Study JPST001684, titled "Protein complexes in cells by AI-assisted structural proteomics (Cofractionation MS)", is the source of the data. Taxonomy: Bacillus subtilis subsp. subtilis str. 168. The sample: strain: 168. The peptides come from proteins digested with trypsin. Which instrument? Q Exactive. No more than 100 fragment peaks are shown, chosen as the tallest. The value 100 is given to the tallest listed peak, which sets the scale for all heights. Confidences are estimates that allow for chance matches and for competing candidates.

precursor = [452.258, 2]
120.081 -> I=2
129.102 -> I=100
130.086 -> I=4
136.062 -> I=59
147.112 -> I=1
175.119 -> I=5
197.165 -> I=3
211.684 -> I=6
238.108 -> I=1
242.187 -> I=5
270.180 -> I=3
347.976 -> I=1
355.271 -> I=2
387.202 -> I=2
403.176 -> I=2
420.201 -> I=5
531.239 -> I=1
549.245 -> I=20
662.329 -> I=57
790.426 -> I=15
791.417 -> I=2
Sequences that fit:
1) IKIENMR	99%
Modifications: none
Theoretical neutral mass: 902.5008 Da
Intensity explained: 38%
Backbone bonds with an ion: 5 of 6
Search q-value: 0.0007
Source protein: Protein YloV (yloV, O34751)
Protein's organism: Bacillus subtilis
Interpreted peaks: 175.119 -> y1; 242.187 -> b2; 355.271 -> b3; 387.202 -> y6-NH3++; 403.176 -> y3-NH3; 420.201 -> y3; 531.239 -> y4-H2O; 549.245 -> y4; 662.329 -> y5; 790.426 -> y6